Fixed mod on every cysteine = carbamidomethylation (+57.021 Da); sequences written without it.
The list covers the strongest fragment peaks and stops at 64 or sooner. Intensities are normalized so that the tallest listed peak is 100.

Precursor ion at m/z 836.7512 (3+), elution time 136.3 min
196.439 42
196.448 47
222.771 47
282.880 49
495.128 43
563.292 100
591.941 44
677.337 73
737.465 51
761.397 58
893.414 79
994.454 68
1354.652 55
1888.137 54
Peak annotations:
563.292 y4
677.337 y5
893.414 y7
994.454 y8
761.397 b6
Candidate sequences:
- LFQQLMPLAQACLTSENPYQR [90%]
Precursor mass error: +0.7 ppm
Bonds covered: 5 of 20
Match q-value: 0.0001
Protein: Importin 4 (IPO4, A0A671VLU9)
Residues: 364-384
Taxon: Sparus aurata
Order not shown by the fragments: L1-M6, P7-L13, S15-E16, P18-R21

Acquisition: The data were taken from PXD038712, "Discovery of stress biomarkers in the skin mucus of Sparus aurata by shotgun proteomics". The sample was sourced from Sparus aurata. Sample details: material: skin mucus; treatment: hypoxia. Enzyme used for proteolysis: trypsin. The experiment used Q Exactive as its mass spectrometer.